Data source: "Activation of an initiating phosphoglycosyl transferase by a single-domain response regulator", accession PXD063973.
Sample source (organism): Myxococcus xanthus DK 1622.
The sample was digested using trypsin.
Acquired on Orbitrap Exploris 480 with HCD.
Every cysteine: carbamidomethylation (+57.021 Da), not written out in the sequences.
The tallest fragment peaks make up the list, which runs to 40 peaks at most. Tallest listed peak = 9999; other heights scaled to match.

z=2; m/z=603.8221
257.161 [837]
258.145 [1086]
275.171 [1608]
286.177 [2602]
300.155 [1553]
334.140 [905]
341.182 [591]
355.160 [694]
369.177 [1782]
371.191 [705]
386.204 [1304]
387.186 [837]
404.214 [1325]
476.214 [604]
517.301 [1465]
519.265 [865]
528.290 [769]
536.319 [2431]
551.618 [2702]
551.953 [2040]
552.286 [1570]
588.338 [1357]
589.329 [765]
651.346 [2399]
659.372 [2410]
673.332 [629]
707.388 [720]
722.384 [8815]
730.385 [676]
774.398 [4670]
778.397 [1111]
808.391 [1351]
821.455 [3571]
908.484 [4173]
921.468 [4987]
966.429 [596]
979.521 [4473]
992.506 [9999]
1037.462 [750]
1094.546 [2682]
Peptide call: TLAFDAALEQK (99%)
Formula: C54H87N13O18 | Calculated mass: 1205.6292 Da | Precursor error: +0.4 ppm | Share of listed intensity explained: 43% | Backbone bonds with an ion: 8 of 10 | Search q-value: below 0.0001 | Source protein: Peptidase, M16B family member (MXAN_7497, Q1CVH3) | Protein positions: 896-906 | Observed mass: 1205.630 Da | Residues whose order the peaks leave open: T1-L2, Q10-K11
Fragment ions: 275.17 (y2) | 404.21 (y3) | 517.30 (y4) | 588.34 (y5) | 659.37 (y6) | 774.40 (y7) | 921.47 (y8) | 992.51 (y9) | 286.18 (b3) | 257.16 (y2-18) | 258.15 (y2-17) | 386.20 (y3-18) | 387.19 (y3-17) | 334.14 (int. AFD) | 371.19 (int. LEQ)